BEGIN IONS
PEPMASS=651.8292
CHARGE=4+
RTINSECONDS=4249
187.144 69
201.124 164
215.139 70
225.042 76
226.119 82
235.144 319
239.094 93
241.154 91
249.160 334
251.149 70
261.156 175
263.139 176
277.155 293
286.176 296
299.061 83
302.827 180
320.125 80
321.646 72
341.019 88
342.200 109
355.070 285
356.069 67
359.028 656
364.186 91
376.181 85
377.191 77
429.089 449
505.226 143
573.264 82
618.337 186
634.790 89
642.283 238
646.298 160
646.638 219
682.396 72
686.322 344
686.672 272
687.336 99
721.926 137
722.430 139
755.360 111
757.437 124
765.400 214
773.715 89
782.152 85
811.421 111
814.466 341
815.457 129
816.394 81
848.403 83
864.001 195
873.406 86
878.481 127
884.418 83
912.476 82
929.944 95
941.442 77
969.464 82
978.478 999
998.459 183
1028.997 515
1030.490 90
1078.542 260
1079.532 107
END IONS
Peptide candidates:
  TALYVTPLDRVTEFGGELHEDGGK - 99%
Molecular formula: C115H178N30O39
Bond coverage: 16 of 23
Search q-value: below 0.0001
Source protein: CGG triplet repeat-binding protein 1 (Cggbp1, Q8BHG9)
Position in protein: 17-40
Taxon: Mus musculus
Measured neutral mass: 2603.288 Da
Order not fixed by the main ion series: T1-A2, D9-E13, G22-K24
Assignments:
y3: 261.156
b3: 286.176
y6 2+: 321.646
internal YVT: 364.186
y4: 376.181
y5: 505.226
y11 2+: 573.264
y6: 642.283
y7: 755.360
y21 3+: 773.715
y22 3+: 811.421
y16 2+: 873.406
y8: 884.418
y17 2+: 929.944
y9: 941.442
y18-H2O 2+: 969.464
y18 2+: 978.478
y10: 998.459
y19 2+: 1028.997
y20 2+: 1078.542

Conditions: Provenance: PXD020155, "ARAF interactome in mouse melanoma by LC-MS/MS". Sample from Mus musculus. The protease here was trypsin. Fragmentation by HCD; spectra measured on Q Exactive HF-X.